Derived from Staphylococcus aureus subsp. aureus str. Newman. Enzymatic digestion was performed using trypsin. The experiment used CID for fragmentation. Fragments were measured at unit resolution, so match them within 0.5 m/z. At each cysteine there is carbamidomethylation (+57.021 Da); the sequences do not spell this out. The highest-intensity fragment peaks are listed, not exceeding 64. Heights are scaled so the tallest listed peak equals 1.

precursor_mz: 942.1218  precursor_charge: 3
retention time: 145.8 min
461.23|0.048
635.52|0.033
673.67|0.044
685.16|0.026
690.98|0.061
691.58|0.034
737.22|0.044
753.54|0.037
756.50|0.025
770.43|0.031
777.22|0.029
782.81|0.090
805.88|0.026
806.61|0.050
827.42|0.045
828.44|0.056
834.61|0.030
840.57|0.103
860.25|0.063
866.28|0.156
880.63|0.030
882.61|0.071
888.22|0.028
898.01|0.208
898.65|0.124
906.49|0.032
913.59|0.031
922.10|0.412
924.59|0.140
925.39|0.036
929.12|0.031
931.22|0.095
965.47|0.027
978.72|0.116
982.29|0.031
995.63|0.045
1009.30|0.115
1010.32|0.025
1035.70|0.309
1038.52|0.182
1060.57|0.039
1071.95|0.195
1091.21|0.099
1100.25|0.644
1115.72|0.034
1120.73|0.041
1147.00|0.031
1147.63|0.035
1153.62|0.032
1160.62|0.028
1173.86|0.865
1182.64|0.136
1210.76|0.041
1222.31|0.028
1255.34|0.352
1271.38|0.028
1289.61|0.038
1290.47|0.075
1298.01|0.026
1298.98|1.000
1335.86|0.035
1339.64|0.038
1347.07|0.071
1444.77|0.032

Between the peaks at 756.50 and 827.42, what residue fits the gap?
The peaks are 70.92 apart, matching alanine (A) with residue mass 71.04.

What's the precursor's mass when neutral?
It is 2823.344 Da, since (m/z − 1.00728) × 3 gives that value.

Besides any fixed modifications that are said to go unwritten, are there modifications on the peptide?
Yes. Modification(s): a heavy SILAC label on K24.

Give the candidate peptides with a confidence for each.
  DISYFENIYDALHEDGDAELFLVK[Label:13C(6)15N(2)] - high, 99%

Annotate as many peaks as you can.
  737.22 b6-H2O
  756.50 y6
  827.42 y7
  840.57 y15 2+
  866.28 y22 3+
  898.01 y23-H2O 3+
  922.10 y16 2+
  924.59 y8-H2O
  965.47 b8-NH3
  978.72 y17 2+
  1035.70 y18 2+
  1091.21 y19-H2O 2+ or b19-NH3 2+
  1100.25 y19 2+
  1173.86 y20 2+
  1255.34 y21 2+
  1298.98 y22 2+
  1335.86 b23 2+
  1444.77 b12

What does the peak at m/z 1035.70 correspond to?
The ion observed at m/z 1035.70 is y18 2+. It represents the last 18 residues (NIYDALHEDGDAELFLVK), charge 2+.

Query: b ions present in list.
b12 and b23.

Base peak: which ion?
Peak m/z 1298.98 -> y22 2+: the last 22 residues (SYFENIYDALHEDGDAELFLVK), charge 2+.